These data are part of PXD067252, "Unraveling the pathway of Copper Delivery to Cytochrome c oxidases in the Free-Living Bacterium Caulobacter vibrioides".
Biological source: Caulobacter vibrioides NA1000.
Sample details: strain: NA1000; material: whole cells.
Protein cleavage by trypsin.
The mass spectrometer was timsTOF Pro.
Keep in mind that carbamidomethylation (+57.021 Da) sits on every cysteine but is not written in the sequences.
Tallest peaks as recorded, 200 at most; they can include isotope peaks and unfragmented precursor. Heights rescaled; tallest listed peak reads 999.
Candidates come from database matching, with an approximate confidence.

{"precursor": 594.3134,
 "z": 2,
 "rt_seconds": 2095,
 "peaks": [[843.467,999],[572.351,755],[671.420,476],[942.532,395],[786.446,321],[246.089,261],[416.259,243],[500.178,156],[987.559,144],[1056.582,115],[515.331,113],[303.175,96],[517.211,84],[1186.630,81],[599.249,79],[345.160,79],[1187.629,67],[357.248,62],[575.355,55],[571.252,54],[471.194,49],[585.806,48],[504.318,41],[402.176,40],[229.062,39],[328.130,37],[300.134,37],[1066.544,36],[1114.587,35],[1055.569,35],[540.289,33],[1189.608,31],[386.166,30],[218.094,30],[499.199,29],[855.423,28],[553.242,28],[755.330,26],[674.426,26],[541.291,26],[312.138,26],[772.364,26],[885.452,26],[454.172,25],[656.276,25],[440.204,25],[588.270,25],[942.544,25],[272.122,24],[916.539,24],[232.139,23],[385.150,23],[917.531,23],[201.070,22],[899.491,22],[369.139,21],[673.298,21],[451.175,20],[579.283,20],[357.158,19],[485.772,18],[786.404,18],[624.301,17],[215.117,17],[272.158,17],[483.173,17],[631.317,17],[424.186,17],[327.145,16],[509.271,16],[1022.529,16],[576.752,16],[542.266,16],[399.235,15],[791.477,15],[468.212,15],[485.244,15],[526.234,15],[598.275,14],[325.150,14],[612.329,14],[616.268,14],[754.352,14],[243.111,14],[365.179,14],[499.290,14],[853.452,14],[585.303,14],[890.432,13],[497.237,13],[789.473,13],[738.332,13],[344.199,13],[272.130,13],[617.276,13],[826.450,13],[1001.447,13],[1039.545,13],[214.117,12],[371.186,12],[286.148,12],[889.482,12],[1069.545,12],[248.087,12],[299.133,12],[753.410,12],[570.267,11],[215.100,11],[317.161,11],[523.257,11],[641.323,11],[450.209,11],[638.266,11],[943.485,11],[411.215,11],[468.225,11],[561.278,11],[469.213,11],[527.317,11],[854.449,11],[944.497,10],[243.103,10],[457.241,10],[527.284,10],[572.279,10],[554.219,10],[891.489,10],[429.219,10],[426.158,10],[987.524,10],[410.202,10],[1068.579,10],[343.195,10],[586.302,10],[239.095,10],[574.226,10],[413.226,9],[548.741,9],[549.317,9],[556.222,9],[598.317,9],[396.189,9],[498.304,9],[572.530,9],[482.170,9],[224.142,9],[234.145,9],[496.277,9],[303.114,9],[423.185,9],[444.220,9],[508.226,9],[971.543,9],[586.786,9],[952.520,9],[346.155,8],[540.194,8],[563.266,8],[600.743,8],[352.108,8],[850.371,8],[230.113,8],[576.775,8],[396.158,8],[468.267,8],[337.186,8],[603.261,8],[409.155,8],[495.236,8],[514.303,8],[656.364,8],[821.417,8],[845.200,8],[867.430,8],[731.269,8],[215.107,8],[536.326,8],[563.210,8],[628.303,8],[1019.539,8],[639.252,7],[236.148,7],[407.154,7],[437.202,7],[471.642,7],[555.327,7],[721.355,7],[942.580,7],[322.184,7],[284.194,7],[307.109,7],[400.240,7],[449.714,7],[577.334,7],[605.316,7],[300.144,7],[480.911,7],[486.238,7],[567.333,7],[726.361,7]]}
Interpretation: MNVGDVGVLAGR [99%]
Calculated mass: 1186.6128 Da | Mass error: -0.5 ppm | Protein match: MoxR-like ATPase (CCNA_00601, A0A0H3C7C5) | Location: 6-17 | Precursor neutral mass: 1186.612 Da | Order not shown by the fragments: G11-R12
Fragment assignments: int(NV) (214.117), int(DV) (215.100), y(2)-17 (215.117), a(2) (218.094), b(2)-17 (229.062), y(2) (232.139), b(2) (246.089), int(VGD) (272.122), int(VLA) (284.194), y(3)-17 (286.148), y(3) (303.175), a(3) (317.161), b(3)-18 (327.145), b(3)-17 (328.130), b(3) (345.160), b(4)-17 (385.150), int(NVGD) (386.166), y(4)-17 (399.235), y(4)-17 iso1 (400.240), b(4) (402.176), y(9)-18(2+) (413.226), y(4) (416.259), y(5)-17 (498.304), b(5)-18 (499.199), b(5)-17 (500.178), y(5) (515.331), b(5) (517.211), y(6)-17 (555.327), y(6) (572.351), precursor-18(2+) (585.303), precursor-17(2+) (585.806), b(6)-18 (598.275), b(6)-17 (599.249), b(6) (616.268), b(7)-17 (656.276), y(7) (671.420), b(7) (673.298), b(8)-18 (754.352), b(8)-17 (755.330), b(8) (772.364), y(8) (786.446), y(9)-17 (826.450), y(9) (843.467), b(9)-18 (867.430), b(9) (885.452), y(10) (942.532), y(11)-17 (1039.545), y(11) (1056.582)